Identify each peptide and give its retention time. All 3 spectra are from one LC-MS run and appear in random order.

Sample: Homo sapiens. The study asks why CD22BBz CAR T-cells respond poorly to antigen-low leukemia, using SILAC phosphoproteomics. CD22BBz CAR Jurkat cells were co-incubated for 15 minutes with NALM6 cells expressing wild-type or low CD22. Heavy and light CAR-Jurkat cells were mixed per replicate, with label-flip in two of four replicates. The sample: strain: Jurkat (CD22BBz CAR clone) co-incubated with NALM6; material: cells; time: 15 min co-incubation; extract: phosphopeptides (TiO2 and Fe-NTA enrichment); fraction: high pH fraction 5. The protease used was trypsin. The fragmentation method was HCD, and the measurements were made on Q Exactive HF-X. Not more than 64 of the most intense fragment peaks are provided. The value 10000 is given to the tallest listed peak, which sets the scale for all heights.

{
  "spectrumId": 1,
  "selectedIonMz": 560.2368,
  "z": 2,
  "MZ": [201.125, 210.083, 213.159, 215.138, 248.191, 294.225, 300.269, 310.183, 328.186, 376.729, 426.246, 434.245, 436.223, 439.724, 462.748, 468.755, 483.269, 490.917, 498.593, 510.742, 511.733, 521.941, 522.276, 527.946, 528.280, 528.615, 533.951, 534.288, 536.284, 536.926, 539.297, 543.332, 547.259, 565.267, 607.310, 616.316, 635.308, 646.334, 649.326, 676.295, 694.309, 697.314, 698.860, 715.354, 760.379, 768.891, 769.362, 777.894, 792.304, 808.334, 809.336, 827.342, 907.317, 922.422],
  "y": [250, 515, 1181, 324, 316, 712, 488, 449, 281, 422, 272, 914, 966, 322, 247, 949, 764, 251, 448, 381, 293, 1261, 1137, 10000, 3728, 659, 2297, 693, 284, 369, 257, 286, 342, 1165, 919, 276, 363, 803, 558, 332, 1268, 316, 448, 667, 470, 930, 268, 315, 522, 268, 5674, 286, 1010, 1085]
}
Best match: VLDEEGS(ph)ER(+6) - 99%
Matched peaks: 213.159: b2; 310.183: y2; 328.186: b3; 436.223: y4-H3PO4; 565.267: y5-H3PO4; 694.309: y6-H3PO4; 809.336: y7-H3PO4; 907.317: y7; 922.422: y8-H3PO4
Recorded at 13.5 min

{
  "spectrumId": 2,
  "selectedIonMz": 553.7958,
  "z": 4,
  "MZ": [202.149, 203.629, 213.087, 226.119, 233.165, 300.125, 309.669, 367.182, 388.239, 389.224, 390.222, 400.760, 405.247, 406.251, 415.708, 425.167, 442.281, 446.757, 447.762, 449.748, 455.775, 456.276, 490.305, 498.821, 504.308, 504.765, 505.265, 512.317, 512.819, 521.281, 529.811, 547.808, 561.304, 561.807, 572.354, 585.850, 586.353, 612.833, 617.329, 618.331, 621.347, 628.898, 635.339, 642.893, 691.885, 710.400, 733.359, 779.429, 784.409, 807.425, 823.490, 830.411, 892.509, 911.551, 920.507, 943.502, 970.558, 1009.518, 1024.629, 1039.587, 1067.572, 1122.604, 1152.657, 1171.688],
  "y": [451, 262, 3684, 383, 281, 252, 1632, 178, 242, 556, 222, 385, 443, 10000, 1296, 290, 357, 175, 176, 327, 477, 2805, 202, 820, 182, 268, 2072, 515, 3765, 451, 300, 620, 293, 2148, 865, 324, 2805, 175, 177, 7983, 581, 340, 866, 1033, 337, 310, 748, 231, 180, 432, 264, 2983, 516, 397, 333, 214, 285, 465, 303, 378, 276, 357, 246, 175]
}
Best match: K(+4)S(ph)PR(+6)PAGPQLFLPDPDPQR(+6) - 99%
Matched peaks: 202.149: b2-H3PO4; 203.629: y3^2; 213.087: int(PD); 226.119: int(PQ); 300.125: b2; 309.669: y5^2; 367.182: y6^2; 388.239: y3-H2O; 389.224: y3-NH3; 406.251: y3; 415.708: y7^2; 425.167: int(PDPD); 456.276: b9-H3PO4^2; 505.265: b9^2; 512.819: b10-H3PO4^2; 521.281: y4; 561.807: b10^2; 586.353: b11-H3PO4^2; 618.331: y5; 635.339: b11^2; 642.893: b12-H3PO4^2; 691.885: b12^2; 733.359: y6; 784.409: b7; 830.411: y7; 911.551: b9-H3PO4; 943.502: y8; 1009.518: b9; 1024.629: b10-H3PO4; 1122.604: b10; 1171.688: b11-H3PO4
Recorded at 75.5 min

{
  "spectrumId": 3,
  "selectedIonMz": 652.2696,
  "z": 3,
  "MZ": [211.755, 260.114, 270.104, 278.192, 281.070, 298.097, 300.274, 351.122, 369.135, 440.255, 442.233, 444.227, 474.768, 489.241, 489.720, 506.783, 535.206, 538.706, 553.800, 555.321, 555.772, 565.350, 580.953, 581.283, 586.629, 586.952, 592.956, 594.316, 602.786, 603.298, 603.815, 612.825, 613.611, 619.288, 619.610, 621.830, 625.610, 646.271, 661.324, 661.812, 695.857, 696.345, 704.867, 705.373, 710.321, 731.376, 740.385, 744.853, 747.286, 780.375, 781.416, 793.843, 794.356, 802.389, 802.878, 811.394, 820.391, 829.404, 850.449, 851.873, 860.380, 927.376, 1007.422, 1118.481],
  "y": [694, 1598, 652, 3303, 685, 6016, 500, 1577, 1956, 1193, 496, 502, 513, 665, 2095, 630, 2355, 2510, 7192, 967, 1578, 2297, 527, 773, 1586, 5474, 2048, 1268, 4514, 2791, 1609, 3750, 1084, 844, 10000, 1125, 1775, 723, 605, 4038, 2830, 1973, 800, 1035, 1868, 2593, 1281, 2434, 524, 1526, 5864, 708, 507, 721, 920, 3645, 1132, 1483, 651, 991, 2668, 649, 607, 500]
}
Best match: HC(cam)APS(ph)PDR(+6)S(ph)PELSSSR(+6) - 99%
Matched peaks: 270.104: a2; 298.097: b2; 351.122: b3-H2O; 369.135: b3; 442.233: y4; 506.783: y9-H3PO4^2; 535.206: b5-H3PO4; 538.706: b9-H3PO4^2; 555.321: y5; 555.772: y9^2; 612.825: y11-H3PO4^2; 619.610: prec-H3PO4^3; 646.271: prec-H2O^3; 661.812: y11^2; 744.853: y13-H3PO4^2; 747.286: b7-H3PO4; 780.375: y14-H3PO4^2; 781.416: y7; 793.843: y13^2; 860.380: y15-H3PO4^2
Recorded at 23.0 min